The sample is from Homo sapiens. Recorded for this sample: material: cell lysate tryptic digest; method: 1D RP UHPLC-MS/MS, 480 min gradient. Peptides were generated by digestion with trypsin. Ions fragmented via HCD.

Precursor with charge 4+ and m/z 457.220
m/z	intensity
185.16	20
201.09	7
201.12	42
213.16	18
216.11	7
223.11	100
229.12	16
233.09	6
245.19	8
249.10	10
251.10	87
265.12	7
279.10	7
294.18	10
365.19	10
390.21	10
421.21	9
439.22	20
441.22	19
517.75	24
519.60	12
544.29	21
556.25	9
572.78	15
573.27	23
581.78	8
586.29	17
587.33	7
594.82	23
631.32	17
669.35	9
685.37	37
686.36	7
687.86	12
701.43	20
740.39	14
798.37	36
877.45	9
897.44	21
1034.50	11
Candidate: SYEALVQHVIEDHER at M+1
Conf.: highly likely, 90%
Modified residues: none | Chemical formula: C79H121N23O27 | Cleavages seen: 9 of 14 | Taxon: Homo sapiens | Measured neutral mass: 1824.851 Da (M+1 peak)
Fragment ions:
int LV-CO: 185.16
int EA: 201.09
int LV: 213.16
a(2): 223.11
b(2)-H2O: 233.09
b(2): 251.10
int VQH: 365.19
y(10)+++: 421.21
y(3): 441.22
y(8)++: 517.75
y(4): 556.25
y(9)-H2O++: 572.78
y(9)-NH3++: 573.27
y(9)++: 581.78
y(10)++: 631.32
y(11)++: 687.86
y(6): 798.37
y(7): 897.44
y(8): 1034.50